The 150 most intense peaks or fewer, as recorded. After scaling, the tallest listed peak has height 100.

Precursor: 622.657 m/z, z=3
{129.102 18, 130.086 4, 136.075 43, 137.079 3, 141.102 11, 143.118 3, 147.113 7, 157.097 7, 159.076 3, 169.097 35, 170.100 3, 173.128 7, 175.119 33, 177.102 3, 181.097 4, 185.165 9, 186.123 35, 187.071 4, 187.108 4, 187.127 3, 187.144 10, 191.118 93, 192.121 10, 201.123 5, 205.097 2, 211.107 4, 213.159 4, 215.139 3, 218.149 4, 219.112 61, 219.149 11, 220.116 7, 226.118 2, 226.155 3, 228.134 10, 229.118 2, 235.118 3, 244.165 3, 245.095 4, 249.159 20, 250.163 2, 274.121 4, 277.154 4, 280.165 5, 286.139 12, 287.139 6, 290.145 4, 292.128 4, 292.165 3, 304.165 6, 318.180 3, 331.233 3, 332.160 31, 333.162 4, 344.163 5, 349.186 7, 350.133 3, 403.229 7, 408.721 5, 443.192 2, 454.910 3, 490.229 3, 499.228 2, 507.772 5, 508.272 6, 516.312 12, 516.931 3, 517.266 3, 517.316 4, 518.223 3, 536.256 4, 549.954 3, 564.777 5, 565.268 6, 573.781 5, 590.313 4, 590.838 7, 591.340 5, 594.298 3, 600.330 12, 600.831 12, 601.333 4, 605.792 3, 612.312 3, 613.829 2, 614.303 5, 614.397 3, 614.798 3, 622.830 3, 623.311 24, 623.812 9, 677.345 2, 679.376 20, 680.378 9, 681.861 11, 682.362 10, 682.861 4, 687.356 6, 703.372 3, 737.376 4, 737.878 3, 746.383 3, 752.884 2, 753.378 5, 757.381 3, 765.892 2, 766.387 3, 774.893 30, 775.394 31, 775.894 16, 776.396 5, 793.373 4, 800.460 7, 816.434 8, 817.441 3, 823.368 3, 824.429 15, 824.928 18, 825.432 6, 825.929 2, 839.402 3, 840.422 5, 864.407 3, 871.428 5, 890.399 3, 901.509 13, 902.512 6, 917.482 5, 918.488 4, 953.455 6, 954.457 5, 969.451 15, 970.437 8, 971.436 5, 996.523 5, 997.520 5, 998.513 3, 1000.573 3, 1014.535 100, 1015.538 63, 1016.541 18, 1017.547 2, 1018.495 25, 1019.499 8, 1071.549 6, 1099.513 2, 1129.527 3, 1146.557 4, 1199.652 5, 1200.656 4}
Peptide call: AFVGEYK[Carbamidomethyl]PTHYLLDR
Chance of being right: 0.90
Modifications: carbamidomethylation on K7; Calculated mass: 1864.9472 Da; Intensity explained: 62%; Protein's organism: Acetivibrio thermocellus; Measured neutral mass: 1864.949 Da; Residues whose order the peaks leave open: A1-F2
Matched peaks: 129.102 -> internal-VG-CO; 136.075 -> immonium Y; 137.079 -> immonium Y 13C; 157.097 -> internal-VG; 159.076 -> internal-GE-CO; 175.119 -> y1; 187.071 -> internal-GE; 191.118 -> a2; 192.121 -> a2 13C; 201.123 -> internal-LD-CO; 219.112 -> b2; 220.116 -> b2 13C; 229.118 -> internal-LD; 249.159 -> internal-YL-CO; 250.163 -> internal-YL-CO 13C; 277.154 -> internal-YL; 286.139 -> internal-VGE; 290.145 -> y2; 304.165 -> internal-FVG; 318.180 -> b3; 349.186 -> internal-YK[Carbamidomethyl]; 350.133 -> internal-GEY; 403.229 -> y3; 408.721 -> y6(2+); 499.228 -> internal-PTHY; 507.772 -> y8(2+); 508.272 -> y8(2+) 13C; 516.312 -> y4; 516.931 -> y12(3+); 517.266 -> y12(3+) 13C; 517.316 -> y4 13C; 549.954 -> y13(3+); 594.298 -> b10(2+); 600.330 -> y9(2+); 600.831 -> y9(2+) 13C; 601.333 -> y9(2+) 13C2; 612.312 -> internal-PTHYL; 679.376 -> y5; 680.378 -> y5 13C; 681.861 -> y10(2+); 682.362 -> y10(2+) 13C; 682.861 -> y10(2+) 13C2; 737.376 -> y11-H2O(2+); 737.878 -> y11-H2O(2+) 13C; 746.383 -> y11(2+); 765.892 -> y12-H2O(2+); 766.387 -> y12-NH3(2+); 774.893 -> y12(2+); 775.394 -> y12(2+) 13C; 775.894 -> y12(2+) 13C2; 776.396 -> y12(2+) 13C3; 816.434 -> y6; 817.441 -> y6 13C; 824.429 -> y13(2+); 824.928 -> y13(2+) 13C; 825.432 -> y13(2+) 13C2; 825.929 -> y13(2+) 13C3; 917.482 -> y7; 918.488 -> y7 13C; 996.523 -> y8-H2O; 997.520 -> y8-H2O 13C; 1014.535 -> y8; 1015.538 -> y8 13C; 1016.541 -> y8 13C2; 1017.547 -> y8 13C3; 1199.652 -> y9; 1200.656 -> y9 13C

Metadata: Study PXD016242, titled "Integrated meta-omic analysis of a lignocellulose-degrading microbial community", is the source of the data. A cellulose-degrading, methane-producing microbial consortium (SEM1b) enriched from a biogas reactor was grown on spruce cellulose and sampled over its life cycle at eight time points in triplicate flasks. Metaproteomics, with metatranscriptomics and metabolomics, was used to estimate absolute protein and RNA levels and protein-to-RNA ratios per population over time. Cells separated from substrate by centrifugation, bead-beating lysis, SDS-PAGE with each lane cut into 16 slices, in-gel trypsin digestion, C18 desalting; nanoLC-MS/MS on Q Exactive, 90 min gradient, data-dependent top-10, label-free quantification. Conditions of this sample: organism: SEM1b microbial consortium (Ruminiclostridium thermocellum, Coprothermobacter proteolyticus, Methanothermobacter thermautotrophicus and others); material: cells from culture; medium: spruce cellulose medium; time: 13 h. Digestion protease: trypsin. Spectra were recorded on Q Exactive using HCD fragmentation.